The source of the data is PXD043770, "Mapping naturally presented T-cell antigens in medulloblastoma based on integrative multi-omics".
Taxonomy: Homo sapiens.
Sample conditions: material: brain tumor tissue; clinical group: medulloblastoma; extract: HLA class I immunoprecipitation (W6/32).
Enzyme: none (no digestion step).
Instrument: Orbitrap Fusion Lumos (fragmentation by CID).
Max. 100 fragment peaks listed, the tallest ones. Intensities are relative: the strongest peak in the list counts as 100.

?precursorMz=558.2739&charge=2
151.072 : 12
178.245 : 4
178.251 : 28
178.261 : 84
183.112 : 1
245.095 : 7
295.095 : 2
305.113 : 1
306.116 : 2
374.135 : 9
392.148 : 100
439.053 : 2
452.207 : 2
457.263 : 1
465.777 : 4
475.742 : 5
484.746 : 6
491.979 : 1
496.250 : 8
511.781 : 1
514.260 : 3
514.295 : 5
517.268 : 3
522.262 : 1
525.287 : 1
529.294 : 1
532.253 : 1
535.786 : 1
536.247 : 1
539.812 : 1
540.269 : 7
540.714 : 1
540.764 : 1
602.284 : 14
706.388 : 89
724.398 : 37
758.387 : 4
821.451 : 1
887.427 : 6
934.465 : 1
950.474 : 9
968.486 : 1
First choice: EVERPLPM[+15.9949]E (prob. 99%)
PTMs: oxidation on M8 | Elemental formula: C47H78N12O17S | Precursor error: +0.3 ppm | Intensity explained: 64% | Bonds covered: 6 of 8 | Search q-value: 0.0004 | Source protein: Hepatoma-derived growth factor (HDGF, P51858) | Position in protein: 186-194 | Protein's organism: Homo sapiens | Measured neutral mass: 1114.533 Da | Residues the ladder does not order: E1-V2, P5-L6
Peaks accounted for:
y2	295.095
y3	392.148
y5	602.284
y6	758.387
y7	887.427
b4	514.260
b6	724.398
b7	821.451
b8	968.486
b8^2	484.746
y3-18	374.135
b4-18	496.250
b6-18	706.388
b8-18	950.474
b8-18^2	475.742
int(PM[+15.9949])	245.095